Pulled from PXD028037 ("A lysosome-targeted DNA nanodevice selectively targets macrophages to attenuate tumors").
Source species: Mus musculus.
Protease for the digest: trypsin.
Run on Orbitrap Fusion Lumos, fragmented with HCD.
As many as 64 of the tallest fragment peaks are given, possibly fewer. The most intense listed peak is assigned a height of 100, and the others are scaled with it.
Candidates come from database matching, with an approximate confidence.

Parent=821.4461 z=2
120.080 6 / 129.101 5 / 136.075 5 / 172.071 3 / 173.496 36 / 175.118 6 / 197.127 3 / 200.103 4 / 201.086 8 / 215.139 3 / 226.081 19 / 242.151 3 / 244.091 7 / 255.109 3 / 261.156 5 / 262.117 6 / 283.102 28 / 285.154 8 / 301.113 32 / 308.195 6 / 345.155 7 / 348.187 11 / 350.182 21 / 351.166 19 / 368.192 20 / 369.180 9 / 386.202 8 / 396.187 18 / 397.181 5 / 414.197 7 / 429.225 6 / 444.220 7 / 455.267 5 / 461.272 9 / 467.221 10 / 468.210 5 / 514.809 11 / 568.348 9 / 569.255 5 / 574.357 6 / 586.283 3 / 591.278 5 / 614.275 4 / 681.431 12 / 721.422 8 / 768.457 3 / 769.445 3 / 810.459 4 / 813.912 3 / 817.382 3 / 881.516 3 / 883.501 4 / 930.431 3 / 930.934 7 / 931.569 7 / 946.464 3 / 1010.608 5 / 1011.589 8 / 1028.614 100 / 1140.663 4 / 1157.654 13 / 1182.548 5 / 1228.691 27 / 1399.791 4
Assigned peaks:
  1028.614 y9+
  301.113 b3+
  283.102 b3-H2O+
  1228.691 y11+
  226.081 b2-H2O+
  396.187 b4-H2O+
  1157.654 y10+
  681.431 internal PPIFLL
  348.187 y3+
  514.809 y9++
  467.221 b5-H2O+
  461.272 y4+
  568.348 internal PPIFL
  721.422 y6+
  1011.589 y9-NH3+
  386.202 a4+
  201.086 internal AE
  285.154 internal NGI
  244.091 b2+
  931.569 y8+
  414.197 b4+
  120.080 F immonium
  574.357 y5+
  308.195 internal PPI
  455.267 internal PPIF
  261.156 y2+
  468.210 b5-NH3+
  129.101 y1-H2O+
  1010.608 y9-H2O+
  614.275 b6+
  586.283 a6+
  242.151 internal GIA
  172.071 internal NG
Best candidate: ENGIAEPPIFLLSNK, 50% / ENGIAEPPIFLISNK, 50%
The I/L forms fit the peaks equally well.
Observed mass: 1640.878 Da